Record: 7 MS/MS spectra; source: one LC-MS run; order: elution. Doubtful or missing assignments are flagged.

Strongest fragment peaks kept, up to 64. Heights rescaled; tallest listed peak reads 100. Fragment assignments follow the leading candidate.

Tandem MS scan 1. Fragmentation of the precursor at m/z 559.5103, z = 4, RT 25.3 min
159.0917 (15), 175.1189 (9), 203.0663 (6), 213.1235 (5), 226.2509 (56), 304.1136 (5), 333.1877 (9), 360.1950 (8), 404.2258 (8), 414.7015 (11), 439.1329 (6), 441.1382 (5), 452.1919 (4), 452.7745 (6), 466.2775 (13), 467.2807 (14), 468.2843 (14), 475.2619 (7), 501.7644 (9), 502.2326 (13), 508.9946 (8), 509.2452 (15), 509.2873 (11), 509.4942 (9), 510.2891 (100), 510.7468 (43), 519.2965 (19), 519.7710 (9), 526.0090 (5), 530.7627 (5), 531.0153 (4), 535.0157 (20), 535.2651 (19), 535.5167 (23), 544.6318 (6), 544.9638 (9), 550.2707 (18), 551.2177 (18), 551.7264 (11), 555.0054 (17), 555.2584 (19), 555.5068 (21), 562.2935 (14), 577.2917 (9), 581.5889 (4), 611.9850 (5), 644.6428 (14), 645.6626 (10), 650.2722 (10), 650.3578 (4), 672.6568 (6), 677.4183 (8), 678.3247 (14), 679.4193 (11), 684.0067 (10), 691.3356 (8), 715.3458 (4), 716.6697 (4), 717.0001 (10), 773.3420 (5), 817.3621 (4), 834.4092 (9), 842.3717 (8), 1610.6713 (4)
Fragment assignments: parent-98(4+) M+2 (535.5167); parent-18(4+) M+2 (555.5068); parent-98(4+) (535.0157); parent-18(4+) M+1 (555.2584); parent-98(4+) M+1 (535.2651); parent-18(4+) (555.0054); y(6) (562.2935); y(8)(2+) (414.7015); y(3) (333.1877); y(1) (175.1189); y(10)(2+) (519.7710); y(7) (691.3356); y(4) (404.2258); y(5) (475.2619)
Call: S(ph)N(deam)TSDTRPRTPIHESAATGR
Confidence: 75%
Not ruled out: S(ph)NTSDTRPRTPIHESAATGR isolated at M+1 - 5%
The extra dalton could be deamidation or an isotope peak.

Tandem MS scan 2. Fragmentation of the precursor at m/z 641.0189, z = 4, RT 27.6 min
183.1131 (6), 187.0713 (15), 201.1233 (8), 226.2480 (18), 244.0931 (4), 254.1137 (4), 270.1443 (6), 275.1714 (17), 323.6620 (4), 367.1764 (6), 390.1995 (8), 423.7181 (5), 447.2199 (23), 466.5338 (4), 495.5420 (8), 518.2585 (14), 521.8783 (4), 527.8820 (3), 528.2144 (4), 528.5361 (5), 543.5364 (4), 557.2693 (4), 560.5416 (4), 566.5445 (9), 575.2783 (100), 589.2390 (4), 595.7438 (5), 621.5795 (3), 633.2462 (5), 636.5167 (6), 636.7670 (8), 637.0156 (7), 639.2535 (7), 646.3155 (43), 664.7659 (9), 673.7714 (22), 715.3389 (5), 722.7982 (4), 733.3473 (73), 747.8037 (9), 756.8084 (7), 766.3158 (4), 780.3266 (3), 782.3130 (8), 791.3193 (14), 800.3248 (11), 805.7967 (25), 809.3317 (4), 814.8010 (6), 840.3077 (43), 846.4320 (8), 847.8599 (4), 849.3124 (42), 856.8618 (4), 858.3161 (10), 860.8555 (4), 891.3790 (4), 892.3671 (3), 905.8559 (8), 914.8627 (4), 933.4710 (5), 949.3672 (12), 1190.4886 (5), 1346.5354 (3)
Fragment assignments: y(7) (575.2783); y(9) (733.3473); y(8) (646.3155); b(18)-18(2+) (849.3124); b(17)-18(2+) (805.7967); y(5) (447.2199); b(15)-98(2+) (673.7714); y(3) (275.1714); b(2) (187.0713); y(6) (518.2585); b(20)-18(2+) (949.3672); b(18)(2+) (858.3161); y(2)-17 (201.1233); y(4) (390.1995); y(10) (846.4320); parent-17(4+) (636.7670); b(19)-18(2+) (905.8559); b(14)(2+) (639.2535); parent-17(4+) M+1 (637.0156); y(9)(2+) (367.1764); parent-18(4+) (636.5167); b(17)(2+) (814.8010); b(13) (1190.4886); y(11) (933.4710); y(9)-18 (715.3389); y(10)(2+) (423.7181); b(13)(2+) (595.7438); y(8)(2+) (323.6620); b(17)(3+) (543.5364); b(9) (766.3158); b(19)(2+) (914.8627); b(3) (244.0931); b(18)-98(2+) (809.3317); b(15)-98 (1346.5354)
Call: GEGGAAADHHSEASS(ph)PSSLSAGAGN(deam)GAK
Confidence: 80%

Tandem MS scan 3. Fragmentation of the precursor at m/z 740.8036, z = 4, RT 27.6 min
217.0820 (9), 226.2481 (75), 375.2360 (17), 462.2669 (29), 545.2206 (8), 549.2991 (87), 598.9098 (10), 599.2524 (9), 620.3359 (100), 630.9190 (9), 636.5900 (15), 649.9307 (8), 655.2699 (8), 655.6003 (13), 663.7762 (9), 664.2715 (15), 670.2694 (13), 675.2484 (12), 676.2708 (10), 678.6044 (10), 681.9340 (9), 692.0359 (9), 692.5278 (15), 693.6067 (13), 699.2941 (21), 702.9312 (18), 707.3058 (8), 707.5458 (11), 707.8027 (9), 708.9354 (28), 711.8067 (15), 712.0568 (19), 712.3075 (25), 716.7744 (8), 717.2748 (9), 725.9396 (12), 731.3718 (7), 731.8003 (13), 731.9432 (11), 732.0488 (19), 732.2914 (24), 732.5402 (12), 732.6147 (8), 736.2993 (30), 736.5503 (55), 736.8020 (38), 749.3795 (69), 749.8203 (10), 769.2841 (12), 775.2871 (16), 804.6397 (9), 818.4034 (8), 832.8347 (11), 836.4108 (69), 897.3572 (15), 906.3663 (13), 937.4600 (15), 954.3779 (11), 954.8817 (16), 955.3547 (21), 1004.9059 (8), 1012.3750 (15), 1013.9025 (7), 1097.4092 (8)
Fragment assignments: y(6) (620.3359); y(5) (549.2991); y(7) (749.3795); y(8) (836.4108); parent-17(4+) (736.5503); parent-17(4+) M+1 (736.8020); parent-18(4+) (736.2993); y(4) (462.2669); b(18)(3+) (708.9354); b(16)(2+) (955.3547); b(12)(2+) (699.2941); y(3) (375.2360); b(17)(2+) (1012.3750); b(6)-18 (664.2715); y(9) (937.4600); b(16)-98(2+) (906.3663); b(17)(3+) (675.2484); b(13)(2+) (749.8203); b(11)(2+) (663.7762); b(10)(2+) (599.2524); b(21)(3+) (804.6397); internal SE (217.0820); b(5) (545.2206); y(8)-18 (818.4034); b(19)-18(2+) (1097.4092); y(7)-18 (731.3718); b(18)-98(2+) (1013.9025)
Call: KEN(deam)GDHKEEEEATS(ph)DENTSEASSSLR
Confidence: 90%

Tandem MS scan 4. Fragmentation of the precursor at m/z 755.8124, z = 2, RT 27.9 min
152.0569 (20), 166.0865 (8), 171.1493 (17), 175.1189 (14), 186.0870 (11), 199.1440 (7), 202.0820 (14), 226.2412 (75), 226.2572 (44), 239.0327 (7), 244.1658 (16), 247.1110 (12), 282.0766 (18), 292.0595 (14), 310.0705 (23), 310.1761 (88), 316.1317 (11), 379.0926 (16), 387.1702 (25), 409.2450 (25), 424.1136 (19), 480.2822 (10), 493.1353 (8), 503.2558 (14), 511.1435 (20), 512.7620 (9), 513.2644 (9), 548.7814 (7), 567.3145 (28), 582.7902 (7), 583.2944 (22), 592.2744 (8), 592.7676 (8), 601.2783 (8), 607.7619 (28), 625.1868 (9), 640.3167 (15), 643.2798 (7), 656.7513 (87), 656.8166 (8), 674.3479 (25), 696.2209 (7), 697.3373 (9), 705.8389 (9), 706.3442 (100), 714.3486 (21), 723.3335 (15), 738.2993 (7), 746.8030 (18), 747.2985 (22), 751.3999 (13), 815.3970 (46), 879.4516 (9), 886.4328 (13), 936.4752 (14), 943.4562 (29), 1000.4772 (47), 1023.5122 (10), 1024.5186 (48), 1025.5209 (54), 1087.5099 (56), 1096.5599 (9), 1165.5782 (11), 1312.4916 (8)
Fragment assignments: y(2) (310.1761); y(11) (1087.5099); y(10) (1000.4772); y(7) (815.3970); y(9) (943.4562); y(5) (567.3145); y(3) (409.2450); b(3) (310.0705); parent-17(2+) (747.2985); y(6) (714.3486); b(5) (511.1435); b(4) (424.1136); parent-18(2+) (746.8030); a(3) (282.0766); b(3)-18 (292.0595); y(10)-64 (936.4752); internal SGG (202.0820); y(7)-64 (751.3999); y(8) (886.4328); internal GGA (186.0870); y(4) (480.2822); y(11)-64 (1023.5122); b(7) (625.1868); y(9)-64 (879.4516); y(12)-17(2+) (592.7676); y(12)(2+) (601.2783); y(12)-18(2+) (592.2744); b(5)-18 (493.1353); b(8) (696.2209); b(2) (239.0327)
Call: C(triox)SANSGGATM(ox)SAVYK
Confidence: 85%

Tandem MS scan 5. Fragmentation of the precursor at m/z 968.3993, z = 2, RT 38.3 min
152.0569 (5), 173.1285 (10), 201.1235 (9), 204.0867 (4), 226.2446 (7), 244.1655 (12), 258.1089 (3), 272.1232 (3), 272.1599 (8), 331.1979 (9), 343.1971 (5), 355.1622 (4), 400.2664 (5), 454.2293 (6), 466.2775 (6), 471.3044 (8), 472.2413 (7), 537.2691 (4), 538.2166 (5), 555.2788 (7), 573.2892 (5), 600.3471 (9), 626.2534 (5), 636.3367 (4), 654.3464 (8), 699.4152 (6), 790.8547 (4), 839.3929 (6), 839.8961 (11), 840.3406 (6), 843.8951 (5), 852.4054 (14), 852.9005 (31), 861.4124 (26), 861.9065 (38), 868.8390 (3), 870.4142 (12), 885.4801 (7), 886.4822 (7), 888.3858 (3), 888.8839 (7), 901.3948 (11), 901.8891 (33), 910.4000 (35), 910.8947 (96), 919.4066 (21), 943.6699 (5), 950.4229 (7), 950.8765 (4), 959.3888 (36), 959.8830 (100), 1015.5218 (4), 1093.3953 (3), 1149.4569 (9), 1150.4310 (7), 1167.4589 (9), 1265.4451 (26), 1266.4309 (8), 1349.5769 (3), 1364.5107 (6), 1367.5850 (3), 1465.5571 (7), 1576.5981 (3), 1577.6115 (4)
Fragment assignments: parent-17(2+) M+1 (959.8830); parent-17(2+) (959.3888); y(2) (244.1655); y(5) (600.3471); y(4) (471.3044); y(8) M+1 (886.4822); y(8) (885.4801); y(6) (699.4152); y(3) (400.2664); a(3) (343.1971); b(2) (258.1089)
Call: QELS(ph)DTS(ph)EGEVEARPK isolated at M+1
Confidence: 40%
Not ruled out: QELS(ph)DT(ph)SEGEVEARPK isolated at M+1 - 25%; QELSDT(ph)S(ph)EGEVEARPK isolated at M+1 - 5%
Positional isomers that this scan does not fully resolve.

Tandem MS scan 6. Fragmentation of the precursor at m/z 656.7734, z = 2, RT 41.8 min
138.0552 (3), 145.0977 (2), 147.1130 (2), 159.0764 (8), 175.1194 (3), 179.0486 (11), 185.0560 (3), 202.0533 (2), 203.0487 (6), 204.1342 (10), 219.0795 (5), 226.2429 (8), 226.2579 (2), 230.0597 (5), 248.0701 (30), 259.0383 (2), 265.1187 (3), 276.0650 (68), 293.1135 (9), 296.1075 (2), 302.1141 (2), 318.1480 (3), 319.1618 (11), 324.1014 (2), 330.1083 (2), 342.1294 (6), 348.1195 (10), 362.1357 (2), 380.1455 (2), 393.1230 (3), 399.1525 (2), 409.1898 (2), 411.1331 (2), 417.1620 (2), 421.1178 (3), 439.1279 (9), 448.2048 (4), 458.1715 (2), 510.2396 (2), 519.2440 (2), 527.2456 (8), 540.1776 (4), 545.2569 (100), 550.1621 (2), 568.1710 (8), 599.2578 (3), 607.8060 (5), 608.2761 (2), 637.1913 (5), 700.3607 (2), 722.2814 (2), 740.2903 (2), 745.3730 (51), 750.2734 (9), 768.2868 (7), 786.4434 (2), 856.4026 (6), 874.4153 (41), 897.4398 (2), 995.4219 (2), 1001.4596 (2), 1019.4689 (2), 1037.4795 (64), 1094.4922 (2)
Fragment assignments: y(5) (545.2569); b(2) (276.0650); y(9) (1037.4795); y(7) (745.3730); y(8) (874.4153); a(2) (248.0701); y(3) (319.1618); y(2) (204.1342); b(3) (439.1279); internal YE (293.1135); b(6)-18 (750.2734); y(5)-18 (527.2456); b(4) (568.1710); b(6) (768.2868); internal PED (342.1294); y(8)-18 (856.4026); b(5)-18 (637.1913); y(4) (448.2048); a(4) (540.1776); b(3)-18 (421.1178); internal YE-28 (265.1187); y(10)(2+) (599.2578); internal YES (380.1455); y(9)-18 (1019.4689); internal YES-18 (362.1357); y(1) (147.1130); b(2)-17 (259.0383); a(3) (411.1331); y(9)(2+) (519.2440); internal C(cam)Y-28 (296.1075); internal PEDG (399.1525); b(4)-18 (550.1621); a(6) (740.2903); y(9)-18(2+) (510.2396); internal C(cam)Y (324.1014)
Call: N(deam)C(cam)YESLPEDGK
Confidence: 99%

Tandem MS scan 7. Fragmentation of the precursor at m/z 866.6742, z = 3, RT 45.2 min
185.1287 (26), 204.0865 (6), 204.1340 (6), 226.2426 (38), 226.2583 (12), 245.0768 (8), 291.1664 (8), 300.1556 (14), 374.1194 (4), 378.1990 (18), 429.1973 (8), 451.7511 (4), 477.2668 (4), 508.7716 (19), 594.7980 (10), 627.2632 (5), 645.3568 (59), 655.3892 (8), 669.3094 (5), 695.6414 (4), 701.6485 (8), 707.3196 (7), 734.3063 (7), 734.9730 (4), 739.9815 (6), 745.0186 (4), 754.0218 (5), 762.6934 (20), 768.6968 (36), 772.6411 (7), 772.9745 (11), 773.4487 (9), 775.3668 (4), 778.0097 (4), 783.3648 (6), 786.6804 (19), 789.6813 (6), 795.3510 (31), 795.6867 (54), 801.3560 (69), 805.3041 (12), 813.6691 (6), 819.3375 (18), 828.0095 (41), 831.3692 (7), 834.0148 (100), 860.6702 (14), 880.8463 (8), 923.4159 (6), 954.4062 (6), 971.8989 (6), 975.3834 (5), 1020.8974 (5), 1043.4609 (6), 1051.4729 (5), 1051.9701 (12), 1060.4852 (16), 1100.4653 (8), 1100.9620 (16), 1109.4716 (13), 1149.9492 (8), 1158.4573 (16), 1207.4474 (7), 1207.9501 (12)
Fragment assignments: parent-98(3+) (834.0148); y(7) (645.3568); b(2) (185.1287); y(10)(2+) (508.7716); y(4) (378.1990); y(21)-98(2+) (1158.4573); parent-18(3+) (860.6702); b(3) (300.1556); y(21)(3+) (805.3041); y(21)(2+) M+1 (1207.9501); y(12)(2+) (594.7980); y(8) (773.4487); y(16)(2+) (880.8463); y(3) (291.1664); b(4) (429.1973); y(21)(2+) (1207.4474); y(2) (204.1340); y(18)-98(2+) (971.8989); y(18)(2+) (1020.8974); b(8) (975.3834); b(6)-98 (627.2632); y(9)(2+) (451.7511); internal DEE (374.1194); y(5) (477.2668)
Call: AIDEES(ph)LHTS(ph)S(ph)GDNEKPAVSSGK
Confidence: 45%
Not ruled out: AIDEES(ph)LHT(ph)S(ph)SGDNEKPAVSSGK - 25%; AIDEES(ph)LHT(ph)SS(ph)GDNEKPAVSSGK - 20%
Positional isomers that this scan does not fully resolve.

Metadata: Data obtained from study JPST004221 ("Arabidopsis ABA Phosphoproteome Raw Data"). Sampled organism(s): Arabidopsis thaliana. Sample conditions: strain: Col-0; genotype: wild type; material: shoot; treatment: abscisic acid (ABA); dose: 50 µM; time: 90 min; extract: phosphopeptide enrichment (HAMMOC). enzyme=trypsin. The mass spectrometer used was Q Exactive, with HCD as the fragmentation method.